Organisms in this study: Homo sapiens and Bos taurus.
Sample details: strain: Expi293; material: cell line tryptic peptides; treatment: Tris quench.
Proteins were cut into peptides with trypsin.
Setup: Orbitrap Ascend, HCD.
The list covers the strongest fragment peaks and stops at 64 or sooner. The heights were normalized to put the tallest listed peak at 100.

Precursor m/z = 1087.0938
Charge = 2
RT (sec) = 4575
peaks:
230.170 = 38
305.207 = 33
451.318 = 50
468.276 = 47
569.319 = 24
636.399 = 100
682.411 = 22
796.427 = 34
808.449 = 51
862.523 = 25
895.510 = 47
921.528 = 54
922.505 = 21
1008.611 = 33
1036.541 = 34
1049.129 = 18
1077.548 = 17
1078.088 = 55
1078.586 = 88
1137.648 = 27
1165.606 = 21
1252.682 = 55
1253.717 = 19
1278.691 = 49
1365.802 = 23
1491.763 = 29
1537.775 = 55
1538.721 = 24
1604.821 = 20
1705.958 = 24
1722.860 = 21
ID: [+304.2071]-YTLNVLEDLGDGQK[+304.2071], very strong
Modified residues: a TMTpro tag on the N-terminus and a TMTpro tag on K14
Elemental formula: C84[13C]14H159N19[15N]4O31
Calculated monoisotopic mass: 2172.1923 Da
Share of listed intensity explained: 69%
Bond coverage: 10 of 13
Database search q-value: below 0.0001
Measured neutral mass: 2172.173 Da
Stretches of unproven order: N4-V5, G10-D11, G12-Q13
Peak assignments: y1 at 451.318, b1 at 468.276, b2 at 569.319, y3 at 636.399, b3 at 682.411, y5 at 808.449, b5 at 895.510, y6 at 921.528, b6 at 1008.611, y7 at 1036.541, precursor-H2O^2 at 1078.088, precursor-NH3^2 at 1078.586, b7 at 1137.648, y8 at 1165.606, b8 at 1252.682, y9 at 1278.691, y13 at 1705.958, b13 at 1722.860